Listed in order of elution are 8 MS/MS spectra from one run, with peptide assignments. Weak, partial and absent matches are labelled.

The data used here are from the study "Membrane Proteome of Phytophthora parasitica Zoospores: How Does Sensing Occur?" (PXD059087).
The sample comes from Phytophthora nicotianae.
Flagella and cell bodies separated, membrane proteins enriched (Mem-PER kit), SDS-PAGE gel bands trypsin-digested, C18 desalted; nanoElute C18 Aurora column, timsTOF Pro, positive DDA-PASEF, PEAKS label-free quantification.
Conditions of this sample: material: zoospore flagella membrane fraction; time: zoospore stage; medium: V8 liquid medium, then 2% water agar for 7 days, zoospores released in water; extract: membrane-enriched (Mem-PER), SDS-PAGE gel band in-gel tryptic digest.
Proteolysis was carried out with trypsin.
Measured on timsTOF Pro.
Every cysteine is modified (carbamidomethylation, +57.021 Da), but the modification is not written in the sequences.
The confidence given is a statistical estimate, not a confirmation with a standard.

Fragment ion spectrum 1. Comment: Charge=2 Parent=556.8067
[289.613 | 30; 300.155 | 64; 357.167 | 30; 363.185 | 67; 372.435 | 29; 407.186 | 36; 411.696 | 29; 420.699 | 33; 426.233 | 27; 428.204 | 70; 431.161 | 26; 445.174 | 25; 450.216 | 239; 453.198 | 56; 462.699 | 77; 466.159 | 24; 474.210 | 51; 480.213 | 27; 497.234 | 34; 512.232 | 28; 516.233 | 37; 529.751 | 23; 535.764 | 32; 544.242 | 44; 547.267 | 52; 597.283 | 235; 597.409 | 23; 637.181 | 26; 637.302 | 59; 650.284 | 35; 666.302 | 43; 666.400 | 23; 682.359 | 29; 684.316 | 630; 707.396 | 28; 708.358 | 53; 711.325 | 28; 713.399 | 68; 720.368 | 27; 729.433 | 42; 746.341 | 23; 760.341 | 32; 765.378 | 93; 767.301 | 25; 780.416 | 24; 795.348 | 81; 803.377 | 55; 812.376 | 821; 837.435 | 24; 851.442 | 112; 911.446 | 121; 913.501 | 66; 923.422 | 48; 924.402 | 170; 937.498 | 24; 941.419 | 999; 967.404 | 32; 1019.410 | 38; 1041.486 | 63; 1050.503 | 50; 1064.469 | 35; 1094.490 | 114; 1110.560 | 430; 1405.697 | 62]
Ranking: none found
Precursor neutral mass: 1111.599 Da
Seems to contain ions of: AVEQSFSGMR, charge 2, m/z 556.26; its peaks: b3 300.155, y4 450.216, y5 597.283, y6 684.316, y7 812.376, y8 941.419

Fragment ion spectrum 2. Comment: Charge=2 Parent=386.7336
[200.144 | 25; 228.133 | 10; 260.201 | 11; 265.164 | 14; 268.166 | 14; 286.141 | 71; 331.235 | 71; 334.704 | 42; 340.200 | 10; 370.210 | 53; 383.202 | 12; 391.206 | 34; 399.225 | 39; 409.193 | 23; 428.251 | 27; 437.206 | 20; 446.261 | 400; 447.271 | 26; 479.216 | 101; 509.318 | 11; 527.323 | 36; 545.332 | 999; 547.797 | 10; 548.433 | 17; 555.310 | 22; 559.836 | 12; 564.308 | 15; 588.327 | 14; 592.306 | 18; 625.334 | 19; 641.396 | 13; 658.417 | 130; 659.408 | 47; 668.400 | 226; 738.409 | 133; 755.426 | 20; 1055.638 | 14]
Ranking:
- NIVDALK (prob. 90%)
Error: +4.6 ppm; Backbone bonds with an ion: 5 of 6; Precursor neutral mass: 771.453 Da
Annotation:
260.201	y2
331.235	y3
446.261	y4
545.332	y5
658.417	y6
228.133	b2
428.251	y4-H2O
527.323	y5-H2O
641.396	y6-NH3
286.141	int(VDA)
399.225	int(IVDA)

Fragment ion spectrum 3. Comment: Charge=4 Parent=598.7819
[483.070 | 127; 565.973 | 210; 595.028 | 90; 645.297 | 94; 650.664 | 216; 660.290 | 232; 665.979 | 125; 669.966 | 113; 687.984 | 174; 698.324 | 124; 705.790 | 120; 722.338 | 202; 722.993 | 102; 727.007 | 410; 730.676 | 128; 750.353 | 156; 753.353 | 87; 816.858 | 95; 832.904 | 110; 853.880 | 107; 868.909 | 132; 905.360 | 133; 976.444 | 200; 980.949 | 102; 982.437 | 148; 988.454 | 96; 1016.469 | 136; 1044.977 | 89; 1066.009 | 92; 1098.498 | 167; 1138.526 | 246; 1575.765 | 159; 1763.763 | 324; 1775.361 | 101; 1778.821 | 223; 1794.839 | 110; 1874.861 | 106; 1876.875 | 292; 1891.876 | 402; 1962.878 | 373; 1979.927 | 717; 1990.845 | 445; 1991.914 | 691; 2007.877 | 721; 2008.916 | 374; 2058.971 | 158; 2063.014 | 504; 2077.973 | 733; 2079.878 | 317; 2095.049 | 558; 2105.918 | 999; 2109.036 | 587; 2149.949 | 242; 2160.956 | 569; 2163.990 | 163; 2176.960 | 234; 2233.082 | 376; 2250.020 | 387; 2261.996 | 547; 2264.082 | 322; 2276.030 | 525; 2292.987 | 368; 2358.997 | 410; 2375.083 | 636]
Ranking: unknown
Precursor neutral mass: 2391.098 Da

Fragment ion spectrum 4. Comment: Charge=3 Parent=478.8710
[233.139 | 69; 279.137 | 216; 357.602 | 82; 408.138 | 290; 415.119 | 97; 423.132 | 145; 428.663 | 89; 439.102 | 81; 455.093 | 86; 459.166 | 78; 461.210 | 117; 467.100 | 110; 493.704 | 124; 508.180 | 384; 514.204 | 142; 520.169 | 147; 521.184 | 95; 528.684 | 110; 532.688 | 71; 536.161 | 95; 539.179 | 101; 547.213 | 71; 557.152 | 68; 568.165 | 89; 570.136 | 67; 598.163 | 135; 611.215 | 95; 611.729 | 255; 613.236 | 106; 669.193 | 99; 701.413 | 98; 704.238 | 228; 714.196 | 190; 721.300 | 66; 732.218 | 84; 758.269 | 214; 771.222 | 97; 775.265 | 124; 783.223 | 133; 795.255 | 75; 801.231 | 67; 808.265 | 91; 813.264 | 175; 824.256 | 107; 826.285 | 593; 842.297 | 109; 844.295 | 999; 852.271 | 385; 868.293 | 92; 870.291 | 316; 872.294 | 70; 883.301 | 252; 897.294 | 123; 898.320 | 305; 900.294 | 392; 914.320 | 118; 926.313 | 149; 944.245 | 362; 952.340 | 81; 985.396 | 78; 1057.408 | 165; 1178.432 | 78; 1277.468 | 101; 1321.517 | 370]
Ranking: unknown
Precursor neutral mass: 1433.591 Da

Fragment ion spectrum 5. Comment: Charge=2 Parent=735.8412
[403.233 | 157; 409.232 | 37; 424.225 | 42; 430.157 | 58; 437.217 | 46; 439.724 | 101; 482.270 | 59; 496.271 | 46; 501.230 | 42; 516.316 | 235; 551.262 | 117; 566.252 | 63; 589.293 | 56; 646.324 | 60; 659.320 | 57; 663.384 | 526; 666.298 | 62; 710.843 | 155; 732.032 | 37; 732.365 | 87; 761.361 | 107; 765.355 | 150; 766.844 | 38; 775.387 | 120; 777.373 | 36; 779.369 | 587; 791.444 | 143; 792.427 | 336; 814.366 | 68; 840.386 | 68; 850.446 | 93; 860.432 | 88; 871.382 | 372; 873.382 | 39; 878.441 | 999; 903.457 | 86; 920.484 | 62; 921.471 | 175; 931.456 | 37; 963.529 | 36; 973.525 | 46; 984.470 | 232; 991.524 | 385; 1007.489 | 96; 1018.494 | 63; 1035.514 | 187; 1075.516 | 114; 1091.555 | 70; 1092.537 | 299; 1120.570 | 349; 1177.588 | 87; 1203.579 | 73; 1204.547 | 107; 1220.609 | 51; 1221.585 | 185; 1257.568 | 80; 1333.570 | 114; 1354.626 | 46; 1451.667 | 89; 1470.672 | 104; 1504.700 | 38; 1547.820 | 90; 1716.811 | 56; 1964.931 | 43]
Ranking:
- VNDGTIGFTEMMR (prob. 85%)
Error: +2.4 ppm; Backbone bonds with an ion: 5 of 12; Precursor neutral mass: 1469.668 Da
Annotation:
566.252	y4
814.366	y6
871.382	y7
984.470	y8
1257.568	y11
1470.672	precursor

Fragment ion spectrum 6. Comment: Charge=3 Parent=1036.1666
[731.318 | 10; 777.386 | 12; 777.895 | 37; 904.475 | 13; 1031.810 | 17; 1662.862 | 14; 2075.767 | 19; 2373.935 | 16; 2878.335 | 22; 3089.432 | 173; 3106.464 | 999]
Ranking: no peptide assigned
Precursor neutral mass: 3105.478 Da

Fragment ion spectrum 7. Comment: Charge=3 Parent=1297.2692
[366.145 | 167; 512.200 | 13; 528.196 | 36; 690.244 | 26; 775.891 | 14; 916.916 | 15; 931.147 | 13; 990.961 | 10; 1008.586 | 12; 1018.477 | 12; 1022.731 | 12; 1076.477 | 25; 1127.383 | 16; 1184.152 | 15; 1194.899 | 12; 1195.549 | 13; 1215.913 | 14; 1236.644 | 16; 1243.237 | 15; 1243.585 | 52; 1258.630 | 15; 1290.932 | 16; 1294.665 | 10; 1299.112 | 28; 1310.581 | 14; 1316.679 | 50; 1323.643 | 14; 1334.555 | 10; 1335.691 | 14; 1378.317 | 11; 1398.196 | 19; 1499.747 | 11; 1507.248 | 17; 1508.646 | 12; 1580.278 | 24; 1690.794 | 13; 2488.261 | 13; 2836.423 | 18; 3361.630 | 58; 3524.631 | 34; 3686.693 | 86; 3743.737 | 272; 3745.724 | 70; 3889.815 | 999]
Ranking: no peptide assigned
Precursor neutral mass: 3888.786 Da

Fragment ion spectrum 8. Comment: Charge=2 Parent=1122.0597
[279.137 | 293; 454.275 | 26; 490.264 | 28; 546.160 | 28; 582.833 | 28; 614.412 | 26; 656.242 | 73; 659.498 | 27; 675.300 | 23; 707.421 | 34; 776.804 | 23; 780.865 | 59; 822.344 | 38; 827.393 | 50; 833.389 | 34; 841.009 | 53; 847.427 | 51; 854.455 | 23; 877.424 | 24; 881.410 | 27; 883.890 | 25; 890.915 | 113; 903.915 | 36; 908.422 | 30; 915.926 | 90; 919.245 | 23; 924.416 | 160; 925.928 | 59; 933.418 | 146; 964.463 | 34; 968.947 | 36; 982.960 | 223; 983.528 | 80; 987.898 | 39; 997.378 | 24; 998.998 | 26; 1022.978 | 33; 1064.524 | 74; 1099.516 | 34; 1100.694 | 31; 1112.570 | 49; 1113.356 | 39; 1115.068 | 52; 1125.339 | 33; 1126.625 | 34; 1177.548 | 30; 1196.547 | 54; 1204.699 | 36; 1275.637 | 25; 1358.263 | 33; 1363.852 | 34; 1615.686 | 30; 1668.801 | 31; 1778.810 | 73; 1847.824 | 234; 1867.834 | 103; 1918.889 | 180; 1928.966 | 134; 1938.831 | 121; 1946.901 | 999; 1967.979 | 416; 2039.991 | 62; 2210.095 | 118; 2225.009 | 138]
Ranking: no peptide assigned
Precursor neutral mass: 2242.105 Da